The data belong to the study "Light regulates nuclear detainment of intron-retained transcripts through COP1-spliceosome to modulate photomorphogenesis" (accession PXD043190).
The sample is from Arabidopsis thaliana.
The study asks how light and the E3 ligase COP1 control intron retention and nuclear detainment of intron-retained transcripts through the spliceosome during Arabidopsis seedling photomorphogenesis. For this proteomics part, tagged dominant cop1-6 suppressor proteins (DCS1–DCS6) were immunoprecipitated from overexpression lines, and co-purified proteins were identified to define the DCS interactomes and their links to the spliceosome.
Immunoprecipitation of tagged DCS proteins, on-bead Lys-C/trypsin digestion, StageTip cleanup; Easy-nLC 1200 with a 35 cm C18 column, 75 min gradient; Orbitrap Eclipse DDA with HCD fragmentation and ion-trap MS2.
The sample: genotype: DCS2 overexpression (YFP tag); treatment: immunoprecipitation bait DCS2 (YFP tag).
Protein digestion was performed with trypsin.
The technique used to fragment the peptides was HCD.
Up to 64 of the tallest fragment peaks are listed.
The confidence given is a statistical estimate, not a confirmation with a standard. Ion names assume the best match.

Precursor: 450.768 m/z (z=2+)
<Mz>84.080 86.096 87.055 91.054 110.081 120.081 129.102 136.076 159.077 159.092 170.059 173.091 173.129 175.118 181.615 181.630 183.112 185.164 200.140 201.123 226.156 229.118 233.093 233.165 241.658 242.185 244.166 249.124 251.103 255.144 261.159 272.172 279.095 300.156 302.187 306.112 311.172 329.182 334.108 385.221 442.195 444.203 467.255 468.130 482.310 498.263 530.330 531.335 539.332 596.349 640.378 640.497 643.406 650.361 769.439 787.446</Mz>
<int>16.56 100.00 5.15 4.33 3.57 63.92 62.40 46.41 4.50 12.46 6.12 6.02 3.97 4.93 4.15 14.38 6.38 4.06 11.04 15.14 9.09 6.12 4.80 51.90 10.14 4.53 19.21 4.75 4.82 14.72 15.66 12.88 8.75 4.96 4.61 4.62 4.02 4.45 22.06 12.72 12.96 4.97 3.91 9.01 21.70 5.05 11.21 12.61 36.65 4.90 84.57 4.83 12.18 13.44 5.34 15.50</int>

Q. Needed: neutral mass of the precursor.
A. Mass (neutral) 899.521 Da, computed as (m/z − 1.00728) × 2.

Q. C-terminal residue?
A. Arginine, written R.

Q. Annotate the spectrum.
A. 175.118 y1+ +R; 272.172 y2+ +P; 482.310 y4+ +PL; 241.658 y4++; 539.332 y5+ +G; 640.378 y6+ +T; 787.446 y7+ +F; 261.159 b2+ +LF; 255.144 y2-NH3+; 769.439 y7-H2O+; 385.221 y7-H2O++; 233.165 a2+; 159.077 internal TG; 249.124 internal FT; 86.096 imm L/I; 120.081 imm F

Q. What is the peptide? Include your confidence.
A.
- LFTGPLPR, firm

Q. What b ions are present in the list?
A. b2.